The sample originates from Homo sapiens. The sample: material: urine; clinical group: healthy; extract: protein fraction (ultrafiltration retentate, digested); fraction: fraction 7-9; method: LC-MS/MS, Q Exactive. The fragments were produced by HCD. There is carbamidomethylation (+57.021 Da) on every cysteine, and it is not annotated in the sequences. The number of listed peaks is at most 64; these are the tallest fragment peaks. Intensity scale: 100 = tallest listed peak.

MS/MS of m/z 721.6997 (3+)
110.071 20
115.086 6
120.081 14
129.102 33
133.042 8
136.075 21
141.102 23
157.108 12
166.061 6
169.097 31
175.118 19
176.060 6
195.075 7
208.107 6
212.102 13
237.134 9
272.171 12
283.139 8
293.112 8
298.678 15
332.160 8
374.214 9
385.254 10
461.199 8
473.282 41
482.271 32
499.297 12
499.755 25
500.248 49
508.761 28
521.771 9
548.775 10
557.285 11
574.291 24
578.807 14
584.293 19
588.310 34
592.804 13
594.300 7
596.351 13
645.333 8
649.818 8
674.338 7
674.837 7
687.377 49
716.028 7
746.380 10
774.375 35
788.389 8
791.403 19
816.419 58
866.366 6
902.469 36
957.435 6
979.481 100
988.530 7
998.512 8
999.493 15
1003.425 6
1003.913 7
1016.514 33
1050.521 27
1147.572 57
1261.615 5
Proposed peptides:
1. RPLDYEKNPAYEVDVQAR (confidence 0.99)
Calculated mass: 2162.0756 Da; Error: +0.8 ppm; Protein match: Protocadherin-12 (PCDH12, Q9NPG4); Protein's organism: Homo sapiens; Neutral mass: 2162.077 Da; Residues whose order the peaks leave open: R1-D4, Q16-A17
Peak identities:
110.071 20 ?
115.086 6 ?
120.081 14 ?
129.102 33 ?
133.042 8 ?
136.075 21 immonium Y
141.102 23 internal PA-CO
157.108 12 y1-H2O
166.061 6 ?
169.097 31 internal PA
175.118 19 y1
176.060 6 ?
195.075 7 ?
208.107 6 ?
212.102 13 internal NP
237.134 9 b2-NH3
272.171 12 ?
283.139 8 internal NPA
293.112 8 internal YE
298.678 15 ?
332.160 8 internal PAY
374.214 9 y3
385.254 10 ?
461.199 8 internal PAYE
473.282 41 y4
482.271 32 b4
499.297 12 ?
499.755 25 b8-H2O++
500.248 49 b8-NH3++
508.761 28 b8++
521.771 9 ?
548.775 10 b9-NH3++
557.285 11 b9++
574.291 24 y10++
578.807 14 ?
584.293 19 b10-NH3++
588.310 34 y5
592.804 13 b10++
594.300 7 ?
596.351 13 ?
645.333 8 b5
649.818 8 ?
674.338 7 b11++
674.837 7 b11++ isotope
687.377 49 y6
716.028 7 precursor-NH3+++
746.380 10 a6
774.375 35 b6
788.389 8 b13++
791.403 19 ?
816.419 58 y7
866.366 6 ?
902.469 36 b7
957.435 6 ?
979.481 100 y8
988.530 7 ?
998.512 8 b8-H2O
999.493 15 b8-NH3
1003.425 6 ?
1003.913 7 ?
1016.514 33 b8
1050.521 27 y9
1147.572 57 y10
1261.615 5 y11